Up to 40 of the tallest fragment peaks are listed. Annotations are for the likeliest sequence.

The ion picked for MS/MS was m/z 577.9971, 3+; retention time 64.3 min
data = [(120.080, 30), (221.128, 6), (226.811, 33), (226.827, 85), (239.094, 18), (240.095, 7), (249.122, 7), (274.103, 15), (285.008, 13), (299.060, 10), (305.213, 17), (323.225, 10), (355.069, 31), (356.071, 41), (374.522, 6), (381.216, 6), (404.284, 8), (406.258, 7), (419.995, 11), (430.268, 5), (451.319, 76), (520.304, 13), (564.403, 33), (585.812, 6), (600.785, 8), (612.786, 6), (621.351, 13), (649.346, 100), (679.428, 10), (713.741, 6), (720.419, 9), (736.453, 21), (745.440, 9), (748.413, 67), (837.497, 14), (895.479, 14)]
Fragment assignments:
- 451.319: y1
- 564.403: y2
- 679.428: y3
- 736.453: y4
- 837.497: y5
- 406.258: b1
- 520.304: b2
- 649.346: b3
- 748.413: b4
- 895.479: b5
- 621.351: a3
- 720.419: a4
- 221.128: internal-FT-28
- 249.122: internal-FT
- 274.103: internal-TGD
- 120.080: immonium F
- 305.213: intact tag
Candidate: (tmtpro)-TNEVFTGDIK(tmtpro) (confident)
Modifications: a TMTpro tag on the N-terminus and a TMTpro tag on K10; Elemental formula: C65[13C]14H128N14[15N]4O24; Calculated monoisotopic mass: 1730.9700 Da; Precursor mass error: -0.3 ppm; Explained intensity: 59%; Bonds covered: 9 of 9; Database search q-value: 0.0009; Source protein: Putative translation initiation inhibitor (tdcF, Q6MM76); Residues: 39-48; Taxon: Bdellovibrio bacteriovorus; Observed mass: 1730.969 Da; Order taken from the database: none

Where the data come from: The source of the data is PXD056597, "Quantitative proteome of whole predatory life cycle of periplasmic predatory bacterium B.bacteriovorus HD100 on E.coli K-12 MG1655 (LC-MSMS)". In terms of species, the sample is from Bdellovibrio bacteriovorus HD100. Sample conditions: strain: HD100 and K-12 MG1655; material: cell pellet; genotype: wild type; medium: Ca/HEPES buffer. Protease: trypsin. The experiment used Orbitrap Fusion Lumos as its mass spectrometer.